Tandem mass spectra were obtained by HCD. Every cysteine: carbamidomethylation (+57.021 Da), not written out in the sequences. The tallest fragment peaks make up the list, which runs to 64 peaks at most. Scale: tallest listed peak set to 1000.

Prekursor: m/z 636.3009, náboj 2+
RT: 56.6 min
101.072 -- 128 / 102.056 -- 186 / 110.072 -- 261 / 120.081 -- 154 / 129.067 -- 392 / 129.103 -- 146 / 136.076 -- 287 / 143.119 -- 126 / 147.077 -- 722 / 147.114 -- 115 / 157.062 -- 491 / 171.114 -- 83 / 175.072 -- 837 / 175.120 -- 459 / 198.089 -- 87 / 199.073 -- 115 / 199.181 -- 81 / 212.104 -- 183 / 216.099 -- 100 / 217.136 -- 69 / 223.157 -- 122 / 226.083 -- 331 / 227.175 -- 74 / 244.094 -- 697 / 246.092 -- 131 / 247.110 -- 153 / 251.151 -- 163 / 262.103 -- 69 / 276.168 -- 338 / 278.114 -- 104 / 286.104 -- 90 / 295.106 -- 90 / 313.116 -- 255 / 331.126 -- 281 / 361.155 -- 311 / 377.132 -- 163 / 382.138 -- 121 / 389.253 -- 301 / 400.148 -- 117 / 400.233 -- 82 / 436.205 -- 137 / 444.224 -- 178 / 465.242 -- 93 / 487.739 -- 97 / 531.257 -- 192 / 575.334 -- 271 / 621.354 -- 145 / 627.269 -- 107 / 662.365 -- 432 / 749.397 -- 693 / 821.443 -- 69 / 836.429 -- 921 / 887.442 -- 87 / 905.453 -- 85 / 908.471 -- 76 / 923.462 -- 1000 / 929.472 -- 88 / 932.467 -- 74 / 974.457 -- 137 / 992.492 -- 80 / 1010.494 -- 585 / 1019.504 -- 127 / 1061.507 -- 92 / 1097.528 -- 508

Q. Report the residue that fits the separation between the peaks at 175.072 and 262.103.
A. The spacing comes out at 87.031. That corresponds to serine (S), residue mass 87.032.

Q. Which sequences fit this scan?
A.
1) SSSSSSSSWLTR (0.99)

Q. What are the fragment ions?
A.
m/z 147.077: a2
m/z 157.062: b2-H2O
m/z 175.072: b2
m/z 175.120: y1
m/z 244.094: b3-H2O
m/z 262.103: b3
m/z 276.168: y2
m/z 331.126: b4-H2O
m/z 361.155: internal-SSW
m/z 389.253: y3
m/z 575.334: y4
m/z 662.365: y5
m/z 749.397: y6
m/z 836.429: y7
m/z 905.453: y8-H2O
m/z 923.462: y8
m/z 992.492: y9-H2O
m/z 1010.494: y9
m/z 1097.528: y10

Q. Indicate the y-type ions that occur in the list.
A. y1, y2, y3, y4, y5, y6, y7, y8, y9 and y10.

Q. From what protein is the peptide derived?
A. Emerin (EMD, P50402), residues 192 to 203.